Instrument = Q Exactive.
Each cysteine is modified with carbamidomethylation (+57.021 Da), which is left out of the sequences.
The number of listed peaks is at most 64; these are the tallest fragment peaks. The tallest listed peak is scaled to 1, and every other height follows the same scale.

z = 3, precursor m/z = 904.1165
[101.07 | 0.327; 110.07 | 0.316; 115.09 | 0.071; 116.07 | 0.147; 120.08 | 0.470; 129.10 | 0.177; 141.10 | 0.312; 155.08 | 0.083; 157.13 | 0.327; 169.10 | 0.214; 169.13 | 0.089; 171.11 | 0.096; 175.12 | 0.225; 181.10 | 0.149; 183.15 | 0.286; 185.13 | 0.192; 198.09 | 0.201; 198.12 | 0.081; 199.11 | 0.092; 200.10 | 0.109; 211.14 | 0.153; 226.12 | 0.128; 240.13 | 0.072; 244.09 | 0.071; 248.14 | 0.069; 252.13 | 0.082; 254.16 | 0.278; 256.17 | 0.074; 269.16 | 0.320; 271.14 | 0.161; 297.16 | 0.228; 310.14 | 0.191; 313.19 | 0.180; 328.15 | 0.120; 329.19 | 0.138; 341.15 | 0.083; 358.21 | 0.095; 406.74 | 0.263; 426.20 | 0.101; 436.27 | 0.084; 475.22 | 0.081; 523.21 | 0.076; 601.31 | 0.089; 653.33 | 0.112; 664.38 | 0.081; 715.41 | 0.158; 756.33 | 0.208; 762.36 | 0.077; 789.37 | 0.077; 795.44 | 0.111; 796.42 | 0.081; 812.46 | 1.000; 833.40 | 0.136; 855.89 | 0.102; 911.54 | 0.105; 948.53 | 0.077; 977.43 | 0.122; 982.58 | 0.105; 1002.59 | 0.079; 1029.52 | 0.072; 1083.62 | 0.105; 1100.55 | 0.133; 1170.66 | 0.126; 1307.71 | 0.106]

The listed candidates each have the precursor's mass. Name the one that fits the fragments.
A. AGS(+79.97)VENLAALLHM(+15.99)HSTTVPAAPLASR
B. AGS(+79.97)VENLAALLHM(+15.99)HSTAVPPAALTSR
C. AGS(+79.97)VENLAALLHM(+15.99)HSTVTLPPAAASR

The peptide is AGS(+79.97)VENLAALLHM(+15.99)HSTAVPPAALTSR (B).

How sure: 0.99
Peak identities: 101.07 is a2; 110.07 is Imm-H; 175.12 is y1; 198.09 is b3-H3PO4; 240.13 is int(PAA); 256.17 is int(LAA); 297.16 is b4-H3PO4; 358.21 is y7++; 406.74 is y8++; 426.20 is b5-H3PO4; 653.33 is b7-H3PO4; 715.41 is y7; 762.36 is b14-NH3++; 795.44 is y8-NH3; 796.42 is y15++; 812.46 is y8; 855.89 is b16-H2O++; 911.54 is y9; 982.58 is y10; 1083.62 is y11; 1170.66 is y12; 1307.71 is y13